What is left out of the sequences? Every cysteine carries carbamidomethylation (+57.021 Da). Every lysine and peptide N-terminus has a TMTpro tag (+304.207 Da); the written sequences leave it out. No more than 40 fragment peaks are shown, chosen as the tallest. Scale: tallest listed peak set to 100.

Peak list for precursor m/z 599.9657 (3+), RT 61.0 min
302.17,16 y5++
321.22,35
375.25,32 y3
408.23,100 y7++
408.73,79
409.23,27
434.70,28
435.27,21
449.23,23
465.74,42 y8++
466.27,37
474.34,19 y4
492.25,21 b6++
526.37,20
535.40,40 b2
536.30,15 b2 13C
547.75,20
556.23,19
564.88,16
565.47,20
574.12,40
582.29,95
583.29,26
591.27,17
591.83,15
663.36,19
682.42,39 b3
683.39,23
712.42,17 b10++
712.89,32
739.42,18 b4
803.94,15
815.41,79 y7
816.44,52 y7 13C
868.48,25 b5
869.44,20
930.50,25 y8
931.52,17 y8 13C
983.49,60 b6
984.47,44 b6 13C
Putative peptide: TEFGEDPDEVTVR [99%]
Modifications: only the fixed ones
Formula: C71[13C]7H121N17[15N]2O29
Monoisotopic mass: 1796.8753 Da
Precursor error: -0.0 ppm
Bond coverage: 8 of 12
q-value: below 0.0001
Protein: DUF2630 family protein (KY5_0948c, A0A291Q394)
Protein positions: 59-71
Precursor neutral mass: 1796.875 Da
Order not fixed by the main ion series: T1-E2, P7-D8, T11-R13

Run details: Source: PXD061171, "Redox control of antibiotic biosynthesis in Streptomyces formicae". The sample is from Streptomyces formicae. Experimental condition: material: whole-cell biomass; medium: SFM agar; time: 5 days growth. The protease here was trypsin. Setup: Orbitrap Eclipse, CID. MS2 resolution: low (0.5 m/z tolerance).